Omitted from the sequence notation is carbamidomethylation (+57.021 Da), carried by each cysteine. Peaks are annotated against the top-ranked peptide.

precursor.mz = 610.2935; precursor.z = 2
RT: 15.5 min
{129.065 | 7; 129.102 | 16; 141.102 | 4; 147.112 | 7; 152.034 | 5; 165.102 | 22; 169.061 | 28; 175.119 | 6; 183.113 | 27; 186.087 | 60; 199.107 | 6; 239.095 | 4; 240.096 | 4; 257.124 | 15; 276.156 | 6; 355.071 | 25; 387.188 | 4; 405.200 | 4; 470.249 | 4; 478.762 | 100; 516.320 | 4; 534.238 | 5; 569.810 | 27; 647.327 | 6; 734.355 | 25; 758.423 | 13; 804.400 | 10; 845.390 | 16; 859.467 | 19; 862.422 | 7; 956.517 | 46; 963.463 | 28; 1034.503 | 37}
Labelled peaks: 129.102: y1-H2O | 147.112: y1 | 169.061: b2-NH3 | 186.087: b2 | 240.096: b3-NH3 | 257.124: b3 | 276.156: y2 | 387.188: y3-H2O | 405.200: y3 | 534.238: y4 | 647.327: y5 | 734.355: y6 | 845.390: y7-NH3 | 862.422: y7 | 963.463: y8 | 1034.503: y9
Potential peptides:
#1 GQATQSLEEEK, probability 99%
Modifications: none; Theoretical neutral mass: 1218.5728 Da; Intensity explained: 45%; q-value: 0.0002; Protein: Zinc finger FYVE-type containing 19 (ZFYVE19, A0A8I3SBX7); Position in protein: 270-280

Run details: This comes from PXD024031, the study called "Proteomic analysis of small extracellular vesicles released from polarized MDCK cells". Organism(s): Canis lupus familiaris. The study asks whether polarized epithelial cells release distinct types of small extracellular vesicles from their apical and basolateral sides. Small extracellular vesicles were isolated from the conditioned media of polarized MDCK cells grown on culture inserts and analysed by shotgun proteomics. Serum-free media cleared by stepwise centrifugation and 0.22 µm filtration; sEVs pelleted by ultracentrifugation (P100); TCA precipitation; DTT/iodoacetic acid; trypsin; SCX and C18 tip cleanup; EASY-nLC 1200 with Q Exactive Plus, data-dependent MS/MS. Recorded for this sample: strain: MDCK; material: small extracellular vesicles (100,000 g pellet) from conditioned medium; medium: culture medium without fetal bovine serum. Digestion of the proteins employed trypsin.